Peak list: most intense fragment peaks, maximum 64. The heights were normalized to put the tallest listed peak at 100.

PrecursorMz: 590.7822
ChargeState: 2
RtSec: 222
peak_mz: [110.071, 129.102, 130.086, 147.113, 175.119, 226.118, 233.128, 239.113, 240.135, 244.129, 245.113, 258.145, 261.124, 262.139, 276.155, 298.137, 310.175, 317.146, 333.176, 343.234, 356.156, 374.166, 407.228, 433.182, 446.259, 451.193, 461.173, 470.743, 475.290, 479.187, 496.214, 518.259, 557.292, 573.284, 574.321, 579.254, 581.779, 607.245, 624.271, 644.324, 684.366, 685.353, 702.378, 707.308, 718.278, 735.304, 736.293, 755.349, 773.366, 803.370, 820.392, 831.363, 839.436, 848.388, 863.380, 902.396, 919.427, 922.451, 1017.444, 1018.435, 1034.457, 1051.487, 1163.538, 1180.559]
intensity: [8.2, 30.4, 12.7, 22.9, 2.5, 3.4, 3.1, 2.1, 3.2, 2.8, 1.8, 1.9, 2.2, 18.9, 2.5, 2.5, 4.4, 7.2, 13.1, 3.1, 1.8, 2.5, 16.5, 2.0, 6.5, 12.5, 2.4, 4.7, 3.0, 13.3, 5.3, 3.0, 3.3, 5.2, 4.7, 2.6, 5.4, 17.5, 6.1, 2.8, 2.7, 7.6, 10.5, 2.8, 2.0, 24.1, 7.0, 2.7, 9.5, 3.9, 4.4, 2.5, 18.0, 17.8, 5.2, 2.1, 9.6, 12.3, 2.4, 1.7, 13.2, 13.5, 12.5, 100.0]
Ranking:
1. [Gln->pyro-Glu]-QETHQQLADK (prob. 0.99)
Modified residues: cyclisation to pyroglutamate on the N-terminus | Precursor error: -1.8 ppm | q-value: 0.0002 | Neutral mass: 1179.550 Da | Residues the ladder does not order: Q1-E2
Matched peaks: y1 147.113 | y2 262.139 | y3 333.176 | y4 446.259 | y5 574.321 | y6 702.378 | y7 839.436 | y8²⁺ 470.743 | b4 479.187 | b5 607.245 | b6 735.304 | b7 848.388 | b8 919.427 | b9 1034.457 | y1-H2O 129.102 | y1-NH3 130.086 | y2-H2O 244.129 | y2-NH3 245.113 | y5-NH3 557.292 | y6-H2O 684.366 | y6-NH3 685.353 | b4-H2O 461.173 | b6-NH3 718.278 | b7-NH3 831.363 | b8-NH3 902.396 | a4 451.193 | a5 579.254 | a6 707.308 | a7 820.392 | prec-H2O²⁺ 581.779 | prec 1180.559 | int. TH 239.113 | int. ETHQ 496.214 | immonium H 110.071
Likely co-fragmented peptide: KEGETVEPYK [z=2] - b2 258.145 | y2 310.175 | y3 407.228 | b6 644.324 | b7 773.366 | y8 922.451 | y9 1051.487

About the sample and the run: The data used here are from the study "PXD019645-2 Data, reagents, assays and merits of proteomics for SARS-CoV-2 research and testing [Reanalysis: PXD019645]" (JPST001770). Proteins were digested with trypsin. Analysis was carried out on Orbitrap Fusion Lumos.